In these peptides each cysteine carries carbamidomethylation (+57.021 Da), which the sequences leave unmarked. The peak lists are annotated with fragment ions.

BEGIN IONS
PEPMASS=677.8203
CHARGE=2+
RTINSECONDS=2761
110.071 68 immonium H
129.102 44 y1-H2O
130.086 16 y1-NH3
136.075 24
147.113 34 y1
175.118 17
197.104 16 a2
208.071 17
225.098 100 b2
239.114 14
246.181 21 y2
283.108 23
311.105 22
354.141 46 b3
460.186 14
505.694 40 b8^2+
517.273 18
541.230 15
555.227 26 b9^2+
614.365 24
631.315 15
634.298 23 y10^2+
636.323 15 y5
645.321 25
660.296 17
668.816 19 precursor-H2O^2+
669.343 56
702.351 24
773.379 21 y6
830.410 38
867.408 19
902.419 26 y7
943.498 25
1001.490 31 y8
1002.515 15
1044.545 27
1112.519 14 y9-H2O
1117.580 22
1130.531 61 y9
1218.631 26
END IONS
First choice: SHEVEHMCVVK (confidence 99%)
PTMs: only the fixed ones; Molecular formula: C56H91N17O18S2; Calculated mass: 1353.6169 Da; Precursor neutral mass: 1353.626 Da; Termini: one end was not made by the enzyme; Order taken from the database: M7-C8

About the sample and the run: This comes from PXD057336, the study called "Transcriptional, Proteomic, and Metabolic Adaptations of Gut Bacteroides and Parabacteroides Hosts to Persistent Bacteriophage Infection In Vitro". Cleavage enzyme: trypsin. Instrument and fragmentation method: Orbitrap Exploris 480, HCD.